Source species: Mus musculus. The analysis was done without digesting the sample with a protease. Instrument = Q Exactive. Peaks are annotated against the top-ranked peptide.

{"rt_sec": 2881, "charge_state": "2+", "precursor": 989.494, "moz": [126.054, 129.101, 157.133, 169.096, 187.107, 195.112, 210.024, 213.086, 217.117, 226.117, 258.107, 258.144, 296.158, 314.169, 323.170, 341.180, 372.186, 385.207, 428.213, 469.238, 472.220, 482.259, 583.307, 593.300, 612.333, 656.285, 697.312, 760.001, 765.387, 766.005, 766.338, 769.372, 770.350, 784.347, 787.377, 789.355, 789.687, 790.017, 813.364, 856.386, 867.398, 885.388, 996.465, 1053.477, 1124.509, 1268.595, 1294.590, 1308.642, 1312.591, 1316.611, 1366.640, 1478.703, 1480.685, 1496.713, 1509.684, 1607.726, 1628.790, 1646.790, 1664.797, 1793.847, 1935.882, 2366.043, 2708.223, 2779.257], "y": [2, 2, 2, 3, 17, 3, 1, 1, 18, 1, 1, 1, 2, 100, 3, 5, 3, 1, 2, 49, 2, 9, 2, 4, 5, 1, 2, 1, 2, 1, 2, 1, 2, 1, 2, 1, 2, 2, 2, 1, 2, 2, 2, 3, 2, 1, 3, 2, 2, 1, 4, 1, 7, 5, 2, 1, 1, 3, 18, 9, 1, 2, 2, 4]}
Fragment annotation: 157.133 -> a2, 169.096 -> PA internal, 195.112 -> PP internal, 213.086 -> PD internal, 217.117 -> y2, 258.107 -> EQ internal, 296.158 -> y3-H2O, 314.169 -> y3, 341.180 -> PDK internal, 385.207 -> y4, 428.213 -> PDKS internal, 482.259 -> y5, 583.307 -> y6, 612.333 -> b6, 1308.642 -> b13, 1366.640 -> y14, 1478.703 -> b15-H2O, 1496.713 -> b15, 1646.790 -> b17-H2O, 1664.797 -> b17, 1793.847 -> y18
Best match: ALPDKSPPSSAEQSTPAPPT
Confidence: 0.90
Close rivals: -
Mods: none; Theoretical neutral mass: 1976.9691 Da; Bond coverage: 8 of 19; Stretches of unproven order: A1-L2, P3-S6, P7-Q13, P19-T20